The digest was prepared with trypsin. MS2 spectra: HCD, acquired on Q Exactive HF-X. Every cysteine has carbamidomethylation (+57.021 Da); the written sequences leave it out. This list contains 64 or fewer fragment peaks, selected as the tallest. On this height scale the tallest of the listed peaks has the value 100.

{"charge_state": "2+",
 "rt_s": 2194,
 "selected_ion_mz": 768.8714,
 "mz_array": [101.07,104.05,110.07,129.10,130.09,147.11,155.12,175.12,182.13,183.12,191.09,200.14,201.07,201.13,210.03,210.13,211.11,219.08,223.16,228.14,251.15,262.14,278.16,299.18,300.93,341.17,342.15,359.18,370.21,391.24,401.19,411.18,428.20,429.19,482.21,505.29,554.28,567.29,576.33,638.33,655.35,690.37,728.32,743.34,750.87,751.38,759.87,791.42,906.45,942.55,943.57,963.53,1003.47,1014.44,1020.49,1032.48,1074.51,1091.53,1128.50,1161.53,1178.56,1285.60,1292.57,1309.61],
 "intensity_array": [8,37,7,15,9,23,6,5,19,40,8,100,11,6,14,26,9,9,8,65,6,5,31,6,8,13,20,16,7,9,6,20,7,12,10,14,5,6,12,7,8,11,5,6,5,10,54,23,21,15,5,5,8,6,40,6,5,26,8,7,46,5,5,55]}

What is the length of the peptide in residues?
Residues: 14.

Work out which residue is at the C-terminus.
K, that is, lysine.

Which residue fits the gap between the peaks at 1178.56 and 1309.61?
The gap comes to 131.05. The residue that fits is methionine (M), residue mass 131.04.

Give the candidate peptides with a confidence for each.
QVMSANDTNANIMK 99%

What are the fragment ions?
y1 (147.11), y2 (278.16), y3 (391.24), y4 (505.29), y5 (576.33), y6 (690.37), y7 (791.42), y8 (906.45), y9 (1020.49), y10 (1091.53), y11 (1178.56), y12 (1309.61), b2 (228.14), b3 (359.18), y1-H2O (129.10), y1-NH3 (130.09), y9-NH3 (1003.47), y10-NH3 (1074.51), y11-NH3 (1161.53), y12-NH3 (1292.57), b2-H2O (210.13), b2-NH3 (211.11), b3-H2O (341.17), b3-NH3 (342.15), b4-H2O (428.20), b4-NH3 (429.19), b7-H2O (728.32), b10-H2O (1014.44), b11-H2O (1128.50), a1 (101.07), a2 (200.14), parent-H2O 2+ (759.87), MS-CO internal (191.09), MS-H2O internal (201.07), MS internal (219.08), ANI internal (299.18), M immonium (104.05)